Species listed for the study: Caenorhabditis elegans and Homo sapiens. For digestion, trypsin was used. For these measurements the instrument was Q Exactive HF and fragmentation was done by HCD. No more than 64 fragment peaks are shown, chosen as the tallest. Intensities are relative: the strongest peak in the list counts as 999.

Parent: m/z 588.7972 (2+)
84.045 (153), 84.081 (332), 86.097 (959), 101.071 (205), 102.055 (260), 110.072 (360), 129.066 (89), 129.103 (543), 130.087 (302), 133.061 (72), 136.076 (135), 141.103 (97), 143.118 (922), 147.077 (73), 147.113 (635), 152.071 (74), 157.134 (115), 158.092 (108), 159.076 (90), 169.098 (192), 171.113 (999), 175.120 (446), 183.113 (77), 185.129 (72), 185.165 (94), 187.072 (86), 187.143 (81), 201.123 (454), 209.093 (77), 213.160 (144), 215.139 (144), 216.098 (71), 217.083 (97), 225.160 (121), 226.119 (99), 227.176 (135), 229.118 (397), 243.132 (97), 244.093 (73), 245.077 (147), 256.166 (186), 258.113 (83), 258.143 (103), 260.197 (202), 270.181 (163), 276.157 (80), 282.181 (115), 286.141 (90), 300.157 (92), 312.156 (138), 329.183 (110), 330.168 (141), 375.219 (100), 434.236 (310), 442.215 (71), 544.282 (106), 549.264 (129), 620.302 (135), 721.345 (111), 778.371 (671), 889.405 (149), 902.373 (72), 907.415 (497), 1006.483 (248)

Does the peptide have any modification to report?
No, there is none to report.

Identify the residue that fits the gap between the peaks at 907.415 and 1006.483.
The two peaks differ by 99.068; this matches valine (V), residue mass 99.068.

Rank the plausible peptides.
- AVVEGTADSATR [99%]

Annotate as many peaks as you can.
84.045: E-H2O immonium; 102.055: E immonium; 143.118: a2+; 158.092: y1-NH3+; 171.113: b2+; 175.120: y1+; 270.181: b3+; 286.141: internal VEG; 434.236: y4+; 549.264: y5+; 620.302: y6+; 721.345: y7+; 778.371: y8+; 889.405: y9-H2O+; 907.415: y9+; 1006.483: y10+

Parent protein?
Pre-mRNA-splicing factor 18 (prp-18, O45431, Caenorhabditis elegans), residues 147 to 158.